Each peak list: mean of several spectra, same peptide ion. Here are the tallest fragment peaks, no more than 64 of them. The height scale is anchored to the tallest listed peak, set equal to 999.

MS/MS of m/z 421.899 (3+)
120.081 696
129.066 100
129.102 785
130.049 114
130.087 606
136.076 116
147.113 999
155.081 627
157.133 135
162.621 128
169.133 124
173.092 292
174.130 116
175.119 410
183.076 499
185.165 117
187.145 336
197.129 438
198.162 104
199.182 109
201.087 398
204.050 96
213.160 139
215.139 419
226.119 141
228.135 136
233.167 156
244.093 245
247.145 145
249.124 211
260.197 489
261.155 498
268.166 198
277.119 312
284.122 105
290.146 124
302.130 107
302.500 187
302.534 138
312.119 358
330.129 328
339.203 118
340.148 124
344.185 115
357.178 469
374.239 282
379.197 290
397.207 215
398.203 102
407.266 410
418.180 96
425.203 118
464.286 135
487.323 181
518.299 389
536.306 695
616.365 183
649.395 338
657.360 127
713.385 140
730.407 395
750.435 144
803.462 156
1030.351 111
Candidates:
1) EAELATLEFLK [0.99]
Explained intensity: 60%
Species: Escherichia coli
Order not fixed by the main ion series: E1-A2, L4-A5
Explained peaks: 120.081: Imm-F | 129.102: y1-H2O | 130.087: y1-NH3 | 147.113: y1 | 173.092: a2 | 183.076: b2-H2O | 187.145: TL-CO internal | 197.129: TL-H2O internal | 201.087: b2 | 215.139: TL internal | 233.167: FL-CO internal | 249.124: EF-CO internal | 260.197: y2 | 261.155: FL internal | 277.119: EF internal | 302.130: a3 | 312.119: b3-H2O | 330.129: b3 | 344.185: TLE internal | 407.266: y3 | 425.203: b4-H2O | 518.299: y4-H2O | 536.306: y4 | 649.395: y5 | 750.435: y6 | 803.462: y7-H2O

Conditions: This sample is of Escherichia coli origin. Ion dissociation was performed by HCD.